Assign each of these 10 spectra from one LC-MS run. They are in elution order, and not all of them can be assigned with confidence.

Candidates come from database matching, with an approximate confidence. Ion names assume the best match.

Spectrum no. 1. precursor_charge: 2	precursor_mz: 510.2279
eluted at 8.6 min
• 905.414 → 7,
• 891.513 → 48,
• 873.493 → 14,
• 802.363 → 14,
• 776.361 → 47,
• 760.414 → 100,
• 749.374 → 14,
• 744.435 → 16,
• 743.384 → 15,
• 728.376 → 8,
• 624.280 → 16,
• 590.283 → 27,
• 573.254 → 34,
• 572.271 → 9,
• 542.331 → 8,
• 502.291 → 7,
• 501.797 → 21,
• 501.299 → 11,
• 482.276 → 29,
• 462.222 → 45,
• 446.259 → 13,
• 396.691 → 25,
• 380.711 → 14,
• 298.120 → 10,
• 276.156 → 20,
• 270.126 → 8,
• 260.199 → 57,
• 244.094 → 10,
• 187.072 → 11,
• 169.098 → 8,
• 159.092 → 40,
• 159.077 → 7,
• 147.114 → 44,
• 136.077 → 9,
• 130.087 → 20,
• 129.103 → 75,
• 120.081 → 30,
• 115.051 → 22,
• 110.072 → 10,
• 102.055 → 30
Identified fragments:
y_1	147.114
y_2	276.156
y_4	462.222
y_5	590.283
y_6	776.361
b_2	115.051
b_3	244.094
y_1-H2O	129.103
y_1-NH3	130.087
y_5-H2O	572.271
y_5-NH3	573.254
imm. E	102.055
imm. W	159.092
Putative peptide: GGEWQGEEK
Reliability: 0.99
Other possibilities: none found
Source protein: Aldolase-type TIM barrel (DEACI_0160, A0A8S0X6X4)

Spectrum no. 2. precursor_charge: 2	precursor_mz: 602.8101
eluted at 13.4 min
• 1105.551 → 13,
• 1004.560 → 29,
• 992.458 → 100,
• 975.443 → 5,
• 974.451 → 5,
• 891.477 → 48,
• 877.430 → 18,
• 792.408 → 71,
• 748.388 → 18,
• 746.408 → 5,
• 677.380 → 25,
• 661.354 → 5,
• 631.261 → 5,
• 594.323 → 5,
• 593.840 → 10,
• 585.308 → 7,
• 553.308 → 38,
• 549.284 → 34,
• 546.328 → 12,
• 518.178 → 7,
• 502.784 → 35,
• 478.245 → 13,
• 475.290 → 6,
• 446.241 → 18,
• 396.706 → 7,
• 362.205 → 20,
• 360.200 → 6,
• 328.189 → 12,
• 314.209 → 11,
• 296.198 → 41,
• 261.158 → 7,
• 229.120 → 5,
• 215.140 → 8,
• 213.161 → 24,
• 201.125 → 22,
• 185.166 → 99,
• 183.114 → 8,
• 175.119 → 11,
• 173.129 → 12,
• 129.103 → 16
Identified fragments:
y_2	261.158
y_3	362.205
y_4	475.290
y_5	546.328
y_6	661.354
y_7	748.388
y_8	877.430
y_9	992.458
y_10	1105.551
b_2	213.161
b_3	328.189
y_1-H2O	129.103
y_9-H2O	974.451
a_2	185.166
internal LT	215.140
internal ID	229.120
Putative peptide: VIDESDALTNK
Reliability: 0.99
Other possibilities: none found
Source protein: Universal stress protein UspA-like protein (DEACI_0472, A0A8S0VVN4)
Probable second peptide in the scan: VTLVDKAAMTR (2+, m/z 602.85): y_1 175.119, b_2 201.125, b_3 314.209, y_4 478.245, y_5 549.284, y_6 677.380, y_7 792.408, y_8 891.477, y_9 1004.560

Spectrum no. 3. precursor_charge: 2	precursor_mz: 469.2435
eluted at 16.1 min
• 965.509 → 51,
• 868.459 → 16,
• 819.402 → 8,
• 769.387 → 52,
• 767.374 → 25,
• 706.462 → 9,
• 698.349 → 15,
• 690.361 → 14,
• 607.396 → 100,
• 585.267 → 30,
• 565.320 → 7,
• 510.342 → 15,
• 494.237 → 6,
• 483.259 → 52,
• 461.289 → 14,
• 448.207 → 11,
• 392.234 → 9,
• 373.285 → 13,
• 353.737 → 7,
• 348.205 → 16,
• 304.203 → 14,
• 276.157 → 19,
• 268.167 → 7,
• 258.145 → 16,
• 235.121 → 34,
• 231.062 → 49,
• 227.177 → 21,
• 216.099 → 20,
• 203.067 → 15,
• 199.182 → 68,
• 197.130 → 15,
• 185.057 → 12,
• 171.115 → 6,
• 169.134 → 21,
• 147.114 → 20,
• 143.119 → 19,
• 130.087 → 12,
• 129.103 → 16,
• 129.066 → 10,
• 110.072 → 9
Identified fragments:
y_4	565.320
y_6	767.374
b_2	171.115
b_3	258.145
a_2	143.119
Putative peptide: AVSDYLNR
Reliability: 0.85
Other possibilities: none found
Source protein: Site-specific DNA-methyltransferase (adenine-specific) (DEACI_0896, A0A8S0WLY5)

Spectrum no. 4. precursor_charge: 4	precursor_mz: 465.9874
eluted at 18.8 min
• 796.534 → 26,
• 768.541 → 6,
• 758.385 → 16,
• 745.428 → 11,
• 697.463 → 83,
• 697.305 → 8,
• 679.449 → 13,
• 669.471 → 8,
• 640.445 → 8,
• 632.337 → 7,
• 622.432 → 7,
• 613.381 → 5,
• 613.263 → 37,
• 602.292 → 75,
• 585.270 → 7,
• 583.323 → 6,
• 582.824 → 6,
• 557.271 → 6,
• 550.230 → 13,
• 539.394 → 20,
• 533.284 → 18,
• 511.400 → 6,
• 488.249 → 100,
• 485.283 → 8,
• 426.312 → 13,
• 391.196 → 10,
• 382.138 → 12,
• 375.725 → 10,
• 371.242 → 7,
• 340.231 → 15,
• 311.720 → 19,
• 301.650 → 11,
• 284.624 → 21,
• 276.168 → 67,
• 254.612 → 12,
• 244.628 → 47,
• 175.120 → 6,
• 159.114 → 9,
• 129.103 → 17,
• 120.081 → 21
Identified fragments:
y_1	175.120
y_3	371.242
y_4	485.283
y_5	613.381
y_6^2+	375.725
y_8^2+	533.284
y_9^2+	582.824
b_3	382.138
b_5	550.230
b_6	697.305
imm. F	120.081
y_9^2+ M+1	583.323
Putative peptide: DHEPAFVWEHKNPVR
Reliability: 0.90
Other possibilities: none found
Source protein: Sulphite reductase, subunit A (DEACI_4025, A0A8S0WIA2)
Probable second peptide in the scan: KILALTGVNPDTR (3+, m/z 466.61): y_2 276.168, y_3 391.196, b_4 426.312, y_4 488.249, b_5 539.394, y_5 602.292, b_6 640.445, b_7 697.463, y_7 758.385, b_8 796.534

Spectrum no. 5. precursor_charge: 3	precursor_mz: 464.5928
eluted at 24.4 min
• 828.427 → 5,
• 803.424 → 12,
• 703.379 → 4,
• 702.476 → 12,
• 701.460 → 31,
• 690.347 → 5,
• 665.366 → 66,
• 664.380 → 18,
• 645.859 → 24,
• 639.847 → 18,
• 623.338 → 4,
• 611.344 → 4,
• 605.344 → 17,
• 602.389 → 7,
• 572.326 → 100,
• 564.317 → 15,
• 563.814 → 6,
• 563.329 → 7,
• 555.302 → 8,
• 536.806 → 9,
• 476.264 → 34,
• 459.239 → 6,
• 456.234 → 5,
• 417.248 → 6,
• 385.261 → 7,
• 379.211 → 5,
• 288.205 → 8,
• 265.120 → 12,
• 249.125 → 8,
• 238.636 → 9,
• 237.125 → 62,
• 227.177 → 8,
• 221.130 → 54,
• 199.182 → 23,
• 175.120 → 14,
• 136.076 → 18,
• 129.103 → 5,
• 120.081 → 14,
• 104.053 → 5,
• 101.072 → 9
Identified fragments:
y_1	175.120
y_3	379.211
y_4	476.264
y_4^2+	238.636
y_9^2+	536.806
y_10^2+	572.326
y_11^2+	645.859
b_2	249.125
b_7	803.424
y_4-NH3	459.239
y_10-NH3^2+	563.814
a_2	221.130
imm. F	120.081
Putative peptide: TFANRVNIPGFR
Reliability: 0.99
Other possibilities: none found
Source protein: Trigger factor (tig, A0A8S0Y1G2)
Probable second peptide in the scan: TYTFELR (2+, m/z 465.24): b_2 265.120, y_2 288.205, y_3 417.248, y_4 564.317, y_5 665.366, y_6 828.427

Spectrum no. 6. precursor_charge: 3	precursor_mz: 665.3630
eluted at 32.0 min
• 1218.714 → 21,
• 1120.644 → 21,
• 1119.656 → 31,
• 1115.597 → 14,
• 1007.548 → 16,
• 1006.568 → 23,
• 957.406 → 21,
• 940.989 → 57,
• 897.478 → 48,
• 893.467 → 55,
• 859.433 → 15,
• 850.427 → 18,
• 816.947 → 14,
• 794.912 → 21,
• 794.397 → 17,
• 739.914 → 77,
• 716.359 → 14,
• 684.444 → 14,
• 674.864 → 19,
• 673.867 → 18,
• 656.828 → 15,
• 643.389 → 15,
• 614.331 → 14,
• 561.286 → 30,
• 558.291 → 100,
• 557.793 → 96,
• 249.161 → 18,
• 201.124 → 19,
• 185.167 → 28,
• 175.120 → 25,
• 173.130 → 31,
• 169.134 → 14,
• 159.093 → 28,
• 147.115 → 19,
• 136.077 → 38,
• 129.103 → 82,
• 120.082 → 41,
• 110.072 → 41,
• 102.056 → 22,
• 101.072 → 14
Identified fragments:
y_1	175.120
y_5	561.286
y_8	893.467
y_9	1006.568
y_10	1119.656
y_11	1218.714
y_13^2+	739.914
y_16^2+	897.478
y_17^2+	940.989
b_2	201.124
a_2	173.130
internal PYVLLG	643.389
imm. E	102.056
imm. F	120.082
imm. Y	136.077
Putative peptide: ISGEEPYVLLGFKPGMTR
Reliability: 0.90
Other possibilities: none found
Source protein: Phosphohexomutase (DEACI_1405, A0A8S0WF79)

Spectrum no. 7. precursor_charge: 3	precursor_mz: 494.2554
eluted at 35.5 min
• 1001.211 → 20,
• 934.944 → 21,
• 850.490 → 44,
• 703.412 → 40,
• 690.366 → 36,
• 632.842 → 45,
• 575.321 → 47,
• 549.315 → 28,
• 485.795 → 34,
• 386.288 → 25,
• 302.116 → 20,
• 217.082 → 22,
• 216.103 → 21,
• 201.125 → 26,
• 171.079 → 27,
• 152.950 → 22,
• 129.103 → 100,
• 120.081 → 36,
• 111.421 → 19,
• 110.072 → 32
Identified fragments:
y_5	575.321
y_6	703.412
y_7	850.490
y_10^2+	632.842
y_11^2+	690.366
b_2	217.082
imm. F	120.081
Putative peptide: TDWDIFKSLAER
Reliability: 0.90
Other possibilities: none found
Source protein: nitrate reductase (quinone) (DEACI_1355, A0A8S0WF62)

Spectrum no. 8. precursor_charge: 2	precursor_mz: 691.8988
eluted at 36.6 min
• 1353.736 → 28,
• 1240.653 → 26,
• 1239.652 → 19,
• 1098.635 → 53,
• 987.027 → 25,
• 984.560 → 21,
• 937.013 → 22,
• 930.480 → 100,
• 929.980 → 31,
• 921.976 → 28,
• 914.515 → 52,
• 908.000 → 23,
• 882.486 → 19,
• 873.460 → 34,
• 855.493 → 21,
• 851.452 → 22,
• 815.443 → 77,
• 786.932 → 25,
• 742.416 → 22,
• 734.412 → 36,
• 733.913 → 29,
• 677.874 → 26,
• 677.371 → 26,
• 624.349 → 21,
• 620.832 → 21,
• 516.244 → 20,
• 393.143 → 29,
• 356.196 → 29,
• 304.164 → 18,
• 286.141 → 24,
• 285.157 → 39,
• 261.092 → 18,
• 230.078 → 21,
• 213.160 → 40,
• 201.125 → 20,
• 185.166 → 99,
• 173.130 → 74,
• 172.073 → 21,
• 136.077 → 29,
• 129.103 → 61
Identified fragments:
y_8	815.443
y_9	914.515
y_11	1098.635
b_2	172.073
b_3	285.157
b_4	356.196
internal GDL	286.141
Putative peptide: NGIAIVGDLLQGGR
Reliability: 0.90
Other possibilities: none found
Source protein: Metallo-beta-lactamase super protein (DEACI_2595, A0A8S0WPH6)

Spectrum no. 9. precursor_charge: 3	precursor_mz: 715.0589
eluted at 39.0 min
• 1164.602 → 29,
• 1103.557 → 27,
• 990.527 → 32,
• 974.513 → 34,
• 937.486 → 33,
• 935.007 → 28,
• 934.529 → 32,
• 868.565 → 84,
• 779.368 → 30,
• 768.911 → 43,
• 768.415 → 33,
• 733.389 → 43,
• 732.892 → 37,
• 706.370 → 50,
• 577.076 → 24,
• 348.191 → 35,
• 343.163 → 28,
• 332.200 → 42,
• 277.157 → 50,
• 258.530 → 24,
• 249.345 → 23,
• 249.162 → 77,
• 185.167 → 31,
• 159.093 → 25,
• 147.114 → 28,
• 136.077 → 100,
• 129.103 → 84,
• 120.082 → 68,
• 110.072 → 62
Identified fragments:
y_1	147.114
y_7	868.565
y_13^2+	732.892
y_14^2+	768.415
y_18^2+	990.527
b_2	277.157
b_3	348.191
y_1-H2O	129.103
a_2	249.162
internal LAF	332.200
imm. F	120.082
imm. Y	136.077
y_13^2+ M+1	733.389
y_14^2+ M+1	768.911
Putative peptide: YLAFLASGSSDYPIELLRK
Reliability: 0.90
Other possibilities: none found
Source protein: Oligopeptidase F (DEACI_1797, A0A8S0WN92)

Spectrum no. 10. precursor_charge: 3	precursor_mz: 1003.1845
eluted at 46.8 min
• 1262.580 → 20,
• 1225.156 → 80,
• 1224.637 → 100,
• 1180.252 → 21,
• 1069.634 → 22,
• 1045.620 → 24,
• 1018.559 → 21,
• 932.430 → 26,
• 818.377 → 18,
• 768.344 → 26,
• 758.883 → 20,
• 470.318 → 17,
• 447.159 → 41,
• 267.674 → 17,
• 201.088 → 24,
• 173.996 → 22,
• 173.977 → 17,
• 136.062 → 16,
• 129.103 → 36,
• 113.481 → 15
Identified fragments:
y_10	1045.620
y_23^2+	1224.637
b_2	201.088
b_4	447.159
b_13^2+	768.344
b_17^2+	932.430
y_1-H2O	129.103
Putative peptide: AEMDIPVFHDDQHGTAVVVMAGLINSLK
Reliability: 0.60
Other possibilities: none found

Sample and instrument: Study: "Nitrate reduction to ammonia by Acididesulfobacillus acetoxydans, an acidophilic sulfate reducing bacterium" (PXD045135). The origin of the sample is Acididesulfobacillus acetoxydans. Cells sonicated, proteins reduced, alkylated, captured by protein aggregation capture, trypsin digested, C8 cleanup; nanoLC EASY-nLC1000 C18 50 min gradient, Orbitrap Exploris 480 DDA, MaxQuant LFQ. Digest: trypsin. Fragmentation was carried out by HCD, with Orbitrap Exploris 480 as the instrument.